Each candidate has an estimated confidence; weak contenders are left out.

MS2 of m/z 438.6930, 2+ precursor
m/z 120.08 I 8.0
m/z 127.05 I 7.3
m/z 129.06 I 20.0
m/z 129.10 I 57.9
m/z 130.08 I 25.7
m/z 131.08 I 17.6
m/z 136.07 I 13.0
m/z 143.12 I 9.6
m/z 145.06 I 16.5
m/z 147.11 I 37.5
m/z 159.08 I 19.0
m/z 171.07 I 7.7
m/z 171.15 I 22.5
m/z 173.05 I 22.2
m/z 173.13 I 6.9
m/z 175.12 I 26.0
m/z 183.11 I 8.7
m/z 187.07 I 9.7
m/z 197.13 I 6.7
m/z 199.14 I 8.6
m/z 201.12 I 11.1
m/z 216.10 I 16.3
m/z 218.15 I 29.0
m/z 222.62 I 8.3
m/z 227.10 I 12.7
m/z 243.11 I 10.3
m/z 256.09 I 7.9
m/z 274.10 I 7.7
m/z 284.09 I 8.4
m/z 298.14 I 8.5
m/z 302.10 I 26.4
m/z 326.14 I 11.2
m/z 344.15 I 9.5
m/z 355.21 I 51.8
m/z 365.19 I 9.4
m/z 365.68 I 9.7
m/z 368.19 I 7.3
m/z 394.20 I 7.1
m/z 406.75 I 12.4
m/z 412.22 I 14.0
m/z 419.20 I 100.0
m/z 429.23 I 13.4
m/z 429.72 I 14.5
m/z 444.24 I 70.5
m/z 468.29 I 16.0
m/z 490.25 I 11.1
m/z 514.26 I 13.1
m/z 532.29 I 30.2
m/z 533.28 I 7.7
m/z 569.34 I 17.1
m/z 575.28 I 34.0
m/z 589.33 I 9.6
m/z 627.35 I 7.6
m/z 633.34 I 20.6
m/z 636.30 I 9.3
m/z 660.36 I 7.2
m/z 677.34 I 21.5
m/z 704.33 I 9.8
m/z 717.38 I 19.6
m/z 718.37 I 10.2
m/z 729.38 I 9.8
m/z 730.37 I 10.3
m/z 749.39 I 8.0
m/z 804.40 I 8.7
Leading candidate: DGEMPEAK
Est. probability: 98%
Next best: -
Molecular formula: C35H57N9O15S
Theoretical neutral mass: 875.3695 Da
Mass error: +2.2 ppm
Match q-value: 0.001
Marked peaks:
| m/z | ion |
|---|---|
| 129.10 | y1-H2O |
| 130.08 | y1-NH3 |
| 145.06 | a2 |
| 147.11 | y1 |
| 173.05 | b2 |
| 201.12 | y2-NH3 |
| 218.15 | y2 |
| 222.62 | y4^2 |
| 274.10 | a3 |
| 284.09 | b3-H2O |
| 302.10 | b3 |
| 344.15 | y6-NH3^2 |
| 444.24 | y4 |
| 575.28 | y5 |
| 704.33 | y6 |

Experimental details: The proteins had been digested by trypsin. Data were collected with HCD fragmentation on Orbitrap Exploris 480.